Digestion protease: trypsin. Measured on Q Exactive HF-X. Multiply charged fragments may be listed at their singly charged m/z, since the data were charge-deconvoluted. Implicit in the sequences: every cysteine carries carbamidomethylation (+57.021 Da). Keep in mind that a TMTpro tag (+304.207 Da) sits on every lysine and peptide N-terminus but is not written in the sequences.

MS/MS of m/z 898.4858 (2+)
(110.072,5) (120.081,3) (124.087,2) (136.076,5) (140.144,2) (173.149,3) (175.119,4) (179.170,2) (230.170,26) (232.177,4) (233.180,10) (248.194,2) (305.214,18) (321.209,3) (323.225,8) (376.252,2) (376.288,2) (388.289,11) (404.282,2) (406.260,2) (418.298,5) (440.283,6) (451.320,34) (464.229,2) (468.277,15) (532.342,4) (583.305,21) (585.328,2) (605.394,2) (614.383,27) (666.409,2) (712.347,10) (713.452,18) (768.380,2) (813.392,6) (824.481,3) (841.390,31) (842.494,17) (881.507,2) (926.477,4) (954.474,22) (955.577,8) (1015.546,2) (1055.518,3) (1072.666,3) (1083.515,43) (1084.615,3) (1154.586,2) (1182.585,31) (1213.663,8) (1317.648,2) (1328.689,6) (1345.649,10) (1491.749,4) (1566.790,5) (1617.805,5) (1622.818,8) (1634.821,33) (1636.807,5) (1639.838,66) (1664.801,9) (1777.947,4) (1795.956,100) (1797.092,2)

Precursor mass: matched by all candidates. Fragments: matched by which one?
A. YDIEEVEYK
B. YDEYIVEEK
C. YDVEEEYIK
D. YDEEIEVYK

The answer is YDEEIEVYK, option D.

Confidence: almost certain
Matched peaks: 136.076 immonium Y, 305.214 tag ion, 440.283 a1, 451.320 y1, 468.277 b1, 583.305 b2, 614.383 y2, 712.347 b3, 713.452 y3, 813.392 a4, 824.481 y4-H2O, 841.390 b4, 842.494 y4, 926.477 a5, 954.474 b5, 955.577 y5, 1055.518 a6, 1083.515 b6, 1084.615 y6, 1154.586 a7, 1182.585 b7, 1213.663 y7, 1317.648 a8, 1328.689 y8, 1345.649 b8, 1795.956 parent